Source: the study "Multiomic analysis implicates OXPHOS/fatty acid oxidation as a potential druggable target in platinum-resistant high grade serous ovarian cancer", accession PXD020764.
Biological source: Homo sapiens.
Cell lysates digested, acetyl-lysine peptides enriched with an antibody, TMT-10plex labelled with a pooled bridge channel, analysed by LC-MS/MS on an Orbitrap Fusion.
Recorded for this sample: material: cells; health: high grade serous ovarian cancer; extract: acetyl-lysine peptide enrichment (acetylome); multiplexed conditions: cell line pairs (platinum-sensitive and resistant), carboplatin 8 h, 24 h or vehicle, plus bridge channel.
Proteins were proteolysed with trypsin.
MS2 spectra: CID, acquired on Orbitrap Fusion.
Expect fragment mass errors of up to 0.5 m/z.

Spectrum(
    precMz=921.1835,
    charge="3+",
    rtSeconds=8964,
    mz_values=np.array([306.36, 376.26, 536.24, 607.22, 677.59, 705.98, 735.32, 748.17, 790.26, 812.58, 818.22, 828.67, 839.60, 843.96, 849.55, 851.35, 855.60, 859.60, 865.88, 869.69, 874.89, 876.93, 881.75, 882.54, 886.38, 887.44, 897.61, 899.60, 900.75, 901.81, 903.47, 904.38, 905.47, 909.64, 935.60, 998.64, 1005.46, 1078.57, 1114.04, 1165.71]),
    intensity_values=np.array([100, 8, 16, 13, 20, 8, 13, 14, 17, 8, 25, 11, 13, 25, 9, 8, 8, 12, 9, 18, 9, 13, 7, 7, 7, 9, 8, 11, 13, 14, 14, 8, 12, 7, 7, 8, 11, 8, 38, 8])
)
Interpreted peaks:
* 376.26 = y1
* 536.24 = y2
* 607.22 = y3
* 677.59 = b9^2
* 705.98 = b10^2
* 735.32 = y4
* 849.55 = b13^2
* 899.60 = b5
* 905.47 = b14-NH3^2 or b14-H2O^2
* 935.60 = y6
* 998.64 = b6
* 1005.46 = b16-NH3^2 or b16-H2O^2
* 1078.57 = b17^2
* 1114.04 = b18^2
* 1165.71 = y8
Potential peptides:
- (+229.16)-C(+57.02)LLLK(+42.01)VNQIGSVTESLQAC(+57.02)K(+229.16) (75%)
- (+229.16)-C(+57.02)LLLK(+42.01)VNQIGSVTESIQAC(+57.02)K(+229.16) (25%)
Leucine and isoleucine cannot be told apart here.
Measured neutral mass: 2760.529 Da